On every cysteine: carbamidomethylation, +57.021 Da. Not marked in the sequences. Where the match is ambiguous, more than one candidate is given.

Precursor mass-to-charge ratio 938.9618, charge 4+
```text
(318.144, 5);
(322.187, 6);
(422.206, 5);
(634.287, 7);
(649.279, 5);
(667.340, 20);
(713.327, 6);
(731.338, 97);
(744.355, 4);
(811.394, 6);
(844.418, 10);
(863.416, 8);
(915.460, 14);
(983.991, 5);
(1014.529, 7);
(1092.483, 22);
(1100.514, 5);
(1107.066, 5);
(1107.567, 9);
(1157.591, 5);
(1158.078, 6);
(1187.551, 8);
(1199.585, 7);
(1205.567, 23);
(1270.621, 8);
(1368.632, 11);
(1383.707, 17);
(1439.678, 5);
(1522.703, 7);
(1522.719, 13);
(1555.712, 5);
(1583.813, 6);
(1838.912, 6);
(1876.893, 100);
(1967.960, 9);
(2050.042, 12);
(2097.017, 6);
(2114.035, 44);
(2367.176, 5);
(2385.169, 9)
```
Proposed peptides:
- FVEGDTITGGDLYATVFENTLMNHLVALPPDAM(ox)GK: good
Modified residues: oxidation on M33
Formula: C167H258N40O54S2
Monoisotopic mass: 3751.8114 Da
Share of listed intensity explained: 64%
Cleavages seen: 15 of 34
From protein: V-type proton ATPase catalytic subunit A (VHA-A, O23654)
Residues: 143-177
Peak labels:
```text
(318.144, 5) ?;
(322.187, 6) ?;
(422.206, 5) y4;
(634.287, 7) y6;
(649.279, 5) b6;
(667.340, 20) y7-CH4SO;
(713.327, 6) y7-H2O;
(731.338, 97) y7;
(744.355, 4) b7-H2O;
(811.394, 6) ?;
(844.418, 10) y8;
(863.416, 8) b8;
(915.460, 14) y9;
(983.991, 5) y18++;
(1014.529, 7) y10;
(1092.483, 22) b11;
(1100.514, 5) ?;
(1107.066, 5) y20++;
(1107.567, 9) y20++ M+1;
(1157.591, 5) y21++;
(1158.078, 6) ?;
(1187.551, 8) b12-H2O;
(1199.585, 7) ?;
(1205.567, 23) b12;
(1270.621, 8) ?;
(1368.632, 11) b13;
(1383.707, 17) ?;
(1439.678, 5) b14;
(1522.703, 7) b15-H2O;
(1522.719, 13) ?;
(1555.712, 5) ?;
(1583.813, 6) ?;
(1838.912, 6) ?;
(1876.893, 100) ?;
(1967.960, 9) ?;
(2050.042, 12) y19-CH4SO;
(2097.017, 6) y19-NH3;
(2114.035, 44) y19;
(2367.176, 5) y22-H2O;
(2385.169, 9) y22
```

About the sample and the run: The biological material was derived from Arabidopsis thaliana. The sample: strain: Col-0; material: root; treatment: biotin 150 µM, 1 h; extract: streptavidin pull-down of biotinylated proteins. The sample was digested using trypsin. The experiment used Q Exactive HF as its mass spectrometer. Multiply charged fragments may be listed at their singly charged m/z, since the data were charge-deconvoluted.